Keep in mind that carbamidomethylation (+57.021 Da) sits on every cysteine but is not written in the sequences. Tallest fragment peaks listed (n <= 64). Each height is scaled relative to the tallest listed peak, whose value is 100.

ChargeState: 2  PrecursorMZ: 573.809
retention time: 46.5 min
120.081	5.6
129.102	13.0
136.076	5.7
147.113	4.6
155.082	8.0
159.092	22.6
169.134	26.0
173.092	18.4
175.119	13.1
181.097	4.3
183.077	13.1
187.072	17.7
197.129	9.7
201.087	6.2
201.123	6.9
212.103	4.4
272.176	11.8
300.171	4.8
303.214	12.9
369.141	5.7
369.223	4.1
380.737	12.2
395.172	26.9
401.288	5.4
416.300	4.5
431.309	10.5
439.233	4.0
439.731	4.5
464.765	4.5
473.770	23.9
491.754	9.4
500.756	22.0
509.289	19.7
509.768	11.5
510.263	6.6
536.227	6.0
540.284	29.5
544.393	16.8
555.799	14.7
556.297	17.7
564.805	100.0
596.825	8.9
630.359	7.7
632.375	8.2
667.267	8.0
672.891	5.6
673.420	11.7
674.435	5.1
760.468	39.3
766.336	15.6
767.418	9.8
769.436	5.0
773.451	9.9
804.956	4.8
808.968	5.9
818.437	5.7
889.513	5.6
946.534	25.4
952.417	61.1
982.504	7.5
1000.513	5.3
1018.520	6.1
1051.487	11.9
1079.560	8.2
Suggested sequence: EAGESELKRK (99%)
Chemical formula: C47H83N15O18
Calculated monoisotopic mass: 1145.6041 Da
Organism: Homo sapiens
Observed mass: 1145.603 Da
Annotation: 129.102 y(1)-H2O | 147.113 y(1) | 173.092 a(2) | 183.077 b(2)-H2O | 187.072 internal GE | 201.087 b(2) | 303.214 y(2) | 369.141 b(4)-H2O | 380.737 y(6) 2+ | 431.309 y(3) | 464.765 y(8)-H2O 2+ | 473.770 y(8) 2+ | 491.754 b(9)-H2O 2+ | 500.756 b(9) 2+ | 509.289 y(9) 2+ | 544.393 y(4) | 564.805 p-H2O 2+ | 760.468 y(6) | 889.513 y(7) | 946.534 y(8) | 982.504 b(9)-H2O | 1000.513 b(9)

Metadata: This sample is of Homo sapiens origin. Method used for fragmentation: HCD.